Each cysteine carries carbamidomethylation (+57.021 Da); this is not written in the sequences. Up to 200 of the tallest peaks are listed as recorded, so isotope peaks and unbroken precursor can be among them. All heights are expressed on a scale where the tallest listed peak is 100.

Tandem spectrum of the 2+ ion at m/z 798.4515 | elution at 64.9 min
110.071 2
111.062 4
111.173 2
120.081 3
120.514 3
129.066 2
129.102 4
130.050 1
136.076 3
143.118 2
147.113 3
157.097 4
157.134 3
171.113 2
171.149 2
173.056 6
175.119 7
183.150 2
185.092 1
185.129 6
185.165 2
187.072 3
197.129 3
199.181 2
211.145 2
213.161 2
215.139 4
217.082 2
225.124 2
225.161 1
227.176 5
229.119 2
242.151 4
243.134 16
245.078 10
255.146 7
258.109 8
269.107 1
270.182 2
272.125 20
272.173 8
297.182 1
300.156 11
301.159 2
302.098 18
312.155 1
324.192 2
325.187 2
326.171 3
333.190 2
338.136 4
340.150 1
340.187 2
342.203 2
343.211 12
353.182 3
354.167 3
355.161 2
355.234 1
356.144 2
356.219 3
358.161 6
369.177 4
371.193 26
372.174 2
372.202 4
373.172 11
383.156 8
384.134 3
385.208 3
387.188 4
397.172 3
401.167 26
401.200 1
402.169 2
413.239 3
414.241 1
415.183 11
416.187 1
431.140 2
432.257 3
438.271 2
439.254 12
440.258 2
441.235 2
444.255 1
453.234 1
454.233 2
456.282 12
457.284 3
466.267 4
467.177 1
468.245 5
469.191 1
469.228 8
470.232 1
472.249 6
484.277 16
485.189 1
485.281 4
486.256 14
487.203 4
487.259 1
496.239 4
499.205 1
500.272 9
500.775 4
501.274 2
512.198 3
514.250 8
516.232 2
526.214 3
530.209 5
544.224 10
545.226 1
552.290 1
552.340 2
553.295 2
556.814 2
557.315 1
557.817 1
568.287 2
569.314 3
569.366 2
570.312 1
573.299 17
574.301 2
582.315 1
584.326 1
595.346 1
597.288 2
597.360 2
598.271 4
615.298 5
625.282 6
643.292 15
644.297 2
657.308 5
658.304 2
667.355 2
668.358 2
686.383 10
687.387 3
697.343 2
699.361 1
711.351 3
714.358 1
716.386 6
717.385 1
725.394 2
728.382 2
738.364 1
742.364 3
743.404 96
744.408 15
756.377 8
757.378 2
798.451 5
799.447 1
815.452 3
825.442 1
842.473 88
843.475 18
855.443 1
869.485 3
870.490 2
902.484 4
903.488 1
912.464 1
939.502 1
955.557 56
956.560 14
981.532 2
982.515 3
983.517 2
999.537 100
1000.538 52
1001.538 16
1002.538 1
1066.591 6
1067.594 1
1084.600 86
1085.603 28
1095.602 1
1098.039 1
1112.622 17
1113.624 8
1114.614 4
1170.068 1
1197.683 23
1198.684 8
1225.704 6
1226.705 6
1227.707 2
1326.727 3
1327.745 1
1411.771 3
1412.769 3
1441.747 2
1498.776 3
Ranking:
1) IAGELLPSVFHVSAR	0.99
Modifications: none
Formula: C73H118N20O20
Theoretical neutral mass: 1594.8831 Da
Error: +3.3 ppm
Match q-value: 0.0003
Measured neutral mass: 1594.888 Da
Peak labels: y1 +R at 175.119; y3 +SA at 333.190; y4 +V at 432.257; y5 +H at 569.314; y6 +F at 716.386; y7 +V at 815.452; y8 +S at 902.484; y9 +P at 999.537; y9^2+ at 500.272; y10 +L at 1112.622; y10^2+ at 556.814; y11 +L at 1225.704; y13 +GE at 1411.771; b2 +IA at 185.129; b3 +G at 242.151; b4 +E at 371.193; b5 +L at 484.277; b6 +L at 597.360; y5-17 at 552.290; y6-17 at 699.361; y9-18 at 981.532; y9-17 at 982.515; y10-17 at 1095.602; b4-18 at 353.182; b5-18 at 466.267; a2 at 157.134; a5 at 456.282; a6 at 569.366; p^2+ at 798.451; int. AGE at 258.109; int. GEL at 300.156; int. ELL at 356.219; int. GELL at 413.239; int. PSVFH at 568.287; int. PSVFHV at 667.355; imm. H at 110.071; imm. F at 120.081; int. GEL 13C at 301.159; int. GELL 13C at 414.241; a5 13C at 457.284; b5 13C at 485.281; y9^2+ 13C at 500.775; y9^2+ 13C2 at 501.274; y10^2+ 13C at 557.315; y10^2+ 13C2 at 557.817; y5 13C at 570.312; int. PSVFHV 13C at 668.358; y6 13C at 717.385; y8 13C at 903.488; y9-17 13C at 983.517; y9 13C at 1000.538; y9 13C2 at 1001.538; y9 13C3 at 1002.538; y10 13C at 1113.624; y11 13C at 1226.705; y11 13C2 at 1227.707; y13 13C at 1412.769
Apparently also in the isolation window: VGDEIEIVGLTEAPR (2+, m/z 799.42): b2 at 157.097; b3 at 272.125; y2 at 272.173; y3 at 343.211; b4 at 401.167; y4 at 472.249; b5 at 514.250; y5 at 573.299; b6 at 643.292; y6 at 686.383; y7 at 743.404; b7 at 756.377; y8 at 842.473; b8 at 855.443; b9 at 912.464; y9 at 955.557; y10 at 1084.600; y11 at 1197.683; y12 at 1326.727; y13 at 1441.747; y14 at 1498.776

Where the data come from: Protease: trypsin. Spectra were recorded on Orbitrap Exploris 480 using HCD fragmentation.